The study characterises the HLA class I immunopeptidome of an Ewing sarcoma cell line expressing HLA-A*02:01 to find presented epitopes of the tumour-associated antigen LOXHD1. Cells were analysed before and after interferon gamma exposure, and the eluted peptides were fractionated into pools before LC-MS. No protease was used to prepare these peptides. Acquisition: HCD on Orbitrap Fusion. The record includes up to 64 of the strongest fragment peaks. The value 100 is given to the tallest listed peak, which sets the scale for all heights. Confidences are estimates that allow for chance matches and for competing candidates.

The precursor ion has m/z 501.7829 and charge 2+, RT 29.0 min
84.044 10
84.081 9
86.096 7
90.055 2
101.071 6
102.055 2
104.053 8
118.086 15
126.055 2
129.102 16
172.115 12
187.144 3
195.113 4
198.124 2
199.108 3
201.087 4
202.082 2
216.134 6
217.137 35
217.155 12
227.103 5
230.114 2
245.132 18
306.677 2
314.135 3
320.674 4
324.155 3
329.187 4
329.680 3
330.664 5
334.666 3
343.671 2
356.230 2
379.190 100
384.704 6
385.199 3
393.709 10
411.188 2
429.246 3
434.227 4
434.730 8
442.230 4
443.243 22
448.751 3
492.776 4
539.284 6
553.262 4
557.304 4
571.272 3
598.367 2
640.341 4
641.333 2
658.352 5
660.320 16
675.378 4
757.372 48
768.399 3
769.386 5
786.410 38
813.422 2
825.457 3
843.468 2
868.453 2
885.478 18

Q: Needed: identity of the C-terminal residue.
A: Valine (V).

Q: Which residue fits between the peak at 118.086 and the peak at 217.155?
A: Subtraction gives 99.069, which matches the residue mass of valine (V) (99.068).

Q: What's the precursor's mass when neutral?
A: Evaluating 2 × (m/z − 1.00728) gives 1001.551 Da.

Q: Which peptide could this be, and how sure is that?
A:
1) KLNSNTQVV [secure]

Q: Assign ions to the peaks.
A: 786.410 b7 | 443.243 b8(2+) | 885.478 b8 | 118.086 y1 | 217.155 y2 | 393.709 b7(2+) | 84.044 Imm-Q-NH3 | 84.081 Imm-K-NH3 | 434.730 b8-NH3(2+) | 86.096 Imm-L/I | 384.704 b7-H2O(2+) | 101.071 Imm-Q | 769.386 b7-NH3 | 658.352 b6 | 320.674 b6-H2O(2+) | 492.776 precursor-H2O(2+) | 640.341 b6-H2O | 557.304 b5 | 329.680 b6(2+) | 768.399 b7-H2O | 385.199 b7-NH3(2+) | 868.453 b8-NH3 | 356.230 b3

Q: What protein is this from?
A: Eukaryotic initiation factor 4A-I (EIF4A1, P60842), residues 202 to 210.

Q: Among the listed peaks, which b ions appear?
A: b3, b5, b6, b7 and b8.